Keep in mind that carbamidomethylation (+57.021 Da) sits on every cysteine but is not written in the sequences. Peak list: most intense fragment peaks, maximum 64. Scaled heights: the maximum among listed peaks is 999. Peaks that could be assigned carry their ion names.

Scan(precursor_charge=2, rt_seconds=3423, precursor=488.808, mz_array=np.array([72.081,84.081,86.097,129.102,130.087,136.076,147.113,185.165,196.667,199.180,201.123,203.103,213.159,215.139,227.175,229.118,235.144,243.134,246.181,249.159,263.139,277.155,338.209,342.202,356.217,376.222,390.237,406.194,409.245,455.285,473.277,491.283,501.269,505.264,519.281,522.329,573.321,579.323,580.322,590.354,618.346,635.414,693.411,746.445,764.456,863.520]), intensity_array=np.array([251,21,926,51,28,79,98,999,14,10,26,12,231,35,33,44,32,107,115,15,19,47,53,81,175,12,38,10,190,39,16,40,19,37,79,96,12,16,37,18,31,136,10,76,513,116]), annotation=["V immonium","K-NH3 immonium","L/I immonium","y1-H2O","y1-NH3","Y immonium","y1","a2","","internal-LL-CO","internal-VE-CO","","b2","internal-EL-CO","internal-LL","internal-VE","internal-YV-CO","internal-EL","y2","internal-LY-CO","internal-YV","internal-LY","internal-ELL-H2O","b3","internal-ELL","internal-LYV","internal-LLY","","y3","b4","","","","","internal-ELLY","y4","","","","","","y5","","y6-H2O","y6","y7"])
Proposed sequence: LVELLYVK
Confidence: very high
Monoisotopic mass: 975.6005 Da | Share of listed intensity explained: 95% | Bond coverage: 7 of 7 | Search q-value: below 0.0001 | Source protein: Fatty acid synthase subunit beta (SMACR_00840, A0A8S8ZKQ6) | Location: 939-946 | Observed mass: 975.601 Da | Residues whose order the peaks leave open: none

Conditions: Taxonomy: Sordaria macrospora. Recorded for this sample: strain: R19027 (wild type); genotype: wild type; genome: PRJNA391581; material: mycelium; time: 7 days; medium: BMM liquid medium; method: trypsin digestion, pH 8. Proteolytic enzyme: trypsin.